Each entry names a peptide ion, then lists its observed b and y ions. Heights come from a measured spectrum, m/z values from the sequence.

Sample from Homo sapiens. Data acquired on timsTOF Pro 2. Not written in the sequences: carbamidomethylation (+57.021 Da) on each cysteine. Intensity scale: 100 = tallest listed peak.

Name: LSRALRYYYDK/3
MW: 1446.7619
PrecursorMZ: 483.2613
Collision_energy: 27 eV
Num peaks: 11
349.227 100 b6++
357.224 33 b3+
425.203 40 y3+
430.759 26 b7++
512.290 19 b8++
541.346 26 b5+
546.280 42 y8++
588.266 29 y4+
593.822 44 b9++
651.336 62 b10++
751.330 24 y5+

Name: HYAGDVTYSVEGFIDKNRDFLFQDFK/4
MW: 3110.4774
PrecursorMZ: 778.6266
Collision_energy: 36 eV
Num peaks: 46
294.181 47 y2+
301.130 52 b2+
372.167 19 b3+
372.669 22 b7++
409.208 21 y3+
429.188 16 b4+
454.201 2 b8++
497.717 45 b9++
537.267 17 y4+
544.215 46 b5+
547.251 19 b10++
608.311 14 y9++
611.772 23 b11++
640.283 23 b12++
643.283 41 b6+
684.335 17 y5+
713.817 13 b13++
729.380 26 y11++
744.331 44 b7+
770.359 14 b14++
786.894 32 y12++
797.419 16 y6+
843.436 35 y13++
907.394 29 b8+
916.970 22 y14++
944.488 19 y7+
945.481 100 y15++
948.942 20 b17++
994.427 65 b9+
1010.002 86 y16++
1059.515 25 y8+
1059.536 38 y17++
1093.495 39 b10+
1103.052 24 y18++
1184.584 16 y19++
1214.582 13 b21++
1222.537 2 b11+
1235.108 16 y20++
1279.559 9 b12+
1284.642 6 y21++
1288.116 21 b22++
1342.156 22 y22++
1370.666 15 y23++
1426.627 4 b13+
1457.754 8 y11+
1654.738 2 b15+

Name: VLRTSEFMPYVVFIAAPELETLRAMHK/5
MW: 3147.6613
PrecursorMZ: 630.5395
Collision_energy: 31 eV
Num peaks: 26
417.229 35 b7++
482.750 36 b8++
531.276 24 b9++
549.808 34 y9++
557.341 11 b5+
612.808 13 b10++
662.342 25 b11++
662.856 100 y11++
686.383 45 b6+
698.374 20 y12++
711.876 55 b12++
733.893 28 y13++
755.435 16 y6+
790.435 18 y14++
833.452 28 b7+
863.969 34 y15++
913.503 5 y16++
963.037 17 y17++
964.492 29 b8+
985.525 13 y8+
1044.569 28 y18++
1224.608 14 b10+
1227.651 12 y10+
1323.677 10 b11+
1324.704 10 y11+
1422.745 8 b12+

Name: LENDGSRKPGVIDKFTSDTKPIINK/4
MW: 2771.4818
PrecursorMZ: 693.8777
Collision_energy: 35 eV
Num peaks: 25
243.134 64 b2+
261.156 48 y2+
357.177 52 b3+
407.263 49 y7++
472.204 58 b4+
527.767 41 b10++
558.817 100 y10++
577.302 50 b11++
584.377 67 y5+
616.257 51 b6+
633.844 72 b12++
691.357 66 b13++
813.519 79 y7+
828.939 50 b15++
859.988 50 y15++
900.453 37 b8+
937.025 46 y17++
980.492 79 b18++
1001.073 44 y18++
1015.578 38 y9+
1031.016 50 b19++
1116.626 33 y10+
1153.596 5 b11+
1263.694 39 y11+
1381.707 31 b13+

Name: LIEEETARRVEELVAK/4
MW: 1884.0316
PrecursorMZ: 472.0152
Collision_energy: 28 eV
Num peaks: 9
317.218 54 y3+
471.748 100 b8++
472.282 77 y8++
559.345 40 y5+
599.333 34 b10++
663.854 41 b11++
728.376 50 b12++
787.456 17 y7+
829.939 42 y14++

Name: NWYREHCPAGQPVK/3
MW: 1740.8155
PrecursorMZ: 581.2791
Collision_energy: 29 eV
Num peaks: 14
348.706 49 y7++
523.717 88 b7++
528.314 22 y5+
599.351 78 y6+
607.762 43 b9++
696.404 79 y7+
700.302 30 b11++
721.354 100 y12++
749.337 28 b5+
798.362 45 b13++
814.394 32 y13++
856.435 43 y8+
886.395 45 b6+
1046.426 36 b7+

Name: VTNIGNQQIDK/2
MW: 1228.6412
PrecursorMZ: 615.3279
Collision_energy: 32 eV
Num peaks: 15
315.166 39 b3+
375.224 30 y3+
428.250 30 b4+
485.272 34 b5+
503.282 42 y4+
599.315 25 b6+
631.341 29 y5+
727.373 12 b7+
745.384 27 y6+
802.405 100 y7+
855.432 47 b8+
915.489 41 y8+
968.516 22 b9+
1029.532 31 y9+
1083.543 25 b10+

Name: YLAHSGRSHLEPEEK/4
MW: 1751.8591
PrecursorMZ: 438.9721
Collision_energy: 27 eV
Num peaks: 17
276.155 25 y2+
436.722 30 b8++
485.251 27 b4+
502.251 84 y4+
505.252 39 b9++
572.283 32 b5+
591.299 61 y10++
626.315 100 b11++
631.293 4 y5+
634.815 75 y11++
703.345 44 y12++
739.363 27 b13++
744.377 26 y6+
785.405 10 b7+
872.437 16 b8+
1009.496 15 b9+
1181.591 21 y10+